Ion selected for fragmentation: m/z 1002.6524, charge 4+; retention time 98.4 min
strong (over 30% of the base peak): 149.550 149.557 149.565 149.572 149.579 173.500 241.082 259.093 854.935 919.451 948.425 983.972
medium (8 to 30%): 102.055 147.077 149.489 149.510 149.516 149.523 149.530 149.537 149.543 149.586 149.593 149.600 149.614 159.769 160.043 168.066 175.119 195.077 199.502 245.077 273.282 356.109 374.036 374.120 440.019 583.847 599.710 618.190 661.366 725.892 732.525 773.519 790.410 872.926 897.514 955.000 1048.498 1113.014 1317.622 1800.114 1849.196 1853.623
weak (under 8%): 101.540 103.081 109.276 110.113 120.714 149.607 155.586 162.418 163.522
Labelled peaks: b6(2+) 661.37, b7(2+) +E 725.89, b8(2+) +E 790.41, b9(2+) +E 854.94, b10(2+) +E 919.45, b11(2+) +E 983.97, b12(2+) +E 1048.50, b13(2+) +E 1113.01, y2-18 259.09, y3-18 374.12, immonium E 102.06
ID: [TMTpro]-K[TMTpro]NEPEDEEEEEEEEEEEDDEEEEEDEE
Certainty: 0.90
Formula: C147[13C]14H237N31[15N]4O83; Precursor error: +1.3 ppm; Explained intensity: 25%; Source protein: High mobility group protein B2 (Hmgb2, P30681); Taxon: Mus musculus

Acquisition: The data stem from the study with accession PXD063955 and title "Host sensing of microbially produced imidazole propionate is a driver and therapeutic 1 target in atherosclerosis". The sample is from Mus musculus. Cleavage enzyme: trypsin. Spectra were recorded on Orbitrap Fusion using HCD fragmentation.